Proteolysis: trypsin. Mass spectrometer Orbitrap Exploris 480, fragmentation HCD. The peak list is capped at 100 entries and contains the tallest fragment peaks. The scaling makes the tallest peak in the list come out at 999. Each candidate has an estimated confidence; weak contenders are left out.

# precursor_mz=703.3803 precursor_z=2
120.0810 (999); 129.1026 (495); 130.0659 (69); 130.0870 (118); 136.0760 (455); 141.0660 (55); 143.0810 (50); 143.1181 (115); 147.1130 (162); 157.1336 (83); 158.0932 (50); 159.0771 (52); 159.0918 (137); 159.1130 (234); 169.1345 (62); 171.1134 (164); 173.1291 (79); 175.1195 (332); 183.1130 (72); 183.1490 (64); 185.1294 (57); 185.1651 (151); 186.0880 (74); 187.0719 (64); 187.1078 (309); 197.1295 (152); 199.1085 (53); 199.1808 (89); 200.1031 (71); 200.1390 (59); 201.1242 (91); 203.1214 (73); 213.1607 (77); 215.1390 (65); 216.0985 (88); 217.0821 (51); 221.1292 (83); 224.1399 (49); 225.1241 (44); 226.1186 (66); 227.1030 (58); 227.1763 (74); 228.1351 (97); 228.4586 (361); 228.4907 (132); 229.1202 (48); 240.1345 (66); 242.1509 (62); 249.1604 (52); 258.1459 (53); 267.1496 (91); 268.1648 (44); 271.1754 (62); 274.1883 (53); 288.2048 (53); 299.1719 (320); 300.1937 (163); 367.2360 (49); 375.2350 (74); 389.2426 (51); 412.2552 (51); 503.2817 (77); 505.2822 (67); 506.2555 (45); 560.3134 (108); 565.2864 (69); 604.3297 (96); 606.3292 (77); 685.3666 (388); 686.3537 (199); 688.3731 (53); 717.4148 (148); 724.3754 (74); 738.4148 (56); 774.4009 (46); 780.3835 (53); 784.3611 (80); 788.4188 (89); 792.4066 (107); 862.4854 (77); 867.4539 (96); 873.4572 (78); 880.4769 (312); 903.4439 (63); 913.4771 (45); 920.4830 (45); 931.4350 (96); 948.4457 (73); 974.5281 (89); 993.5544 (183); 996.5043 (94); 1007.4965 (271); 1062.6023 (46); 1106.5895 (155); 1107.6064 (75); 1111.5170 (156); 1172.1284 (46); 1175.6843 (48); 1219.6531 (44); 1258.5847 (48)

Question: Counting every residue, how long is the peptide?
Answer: Residue count: 12.

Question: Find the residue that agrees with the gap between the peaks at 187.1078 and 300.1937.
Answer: The spacing comes out at 113.0859. That corresponds to leucine or isoleucine (L/I), residue mass 113.0841.

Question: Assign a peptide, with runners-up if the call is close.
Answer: SVIVSQWTNMLK (confidence 0.99)

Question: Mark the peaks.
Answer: y1-H2O 129.10 | b2 187.11 | y8 1007.50 | a2 159.11 | b3 300.19 | y1 147.11 | imm(W) 159.09 | y1-NH3 130.09 | y6 792.41 | y5 606.33 | y4 505.28 | y7-NH3 903.44 | y6-H2O 774.40 | y10 1219.65
Apparently also in the isolation window: LGQLLYLTNLEK, charge 2, m/z 702.91; its peaks: b2 171.11 | b3 299.17 | y3 389.24 | b4 412.26 | y4 503.28 | y5 604.33 | y6 717.41 | y7 880.48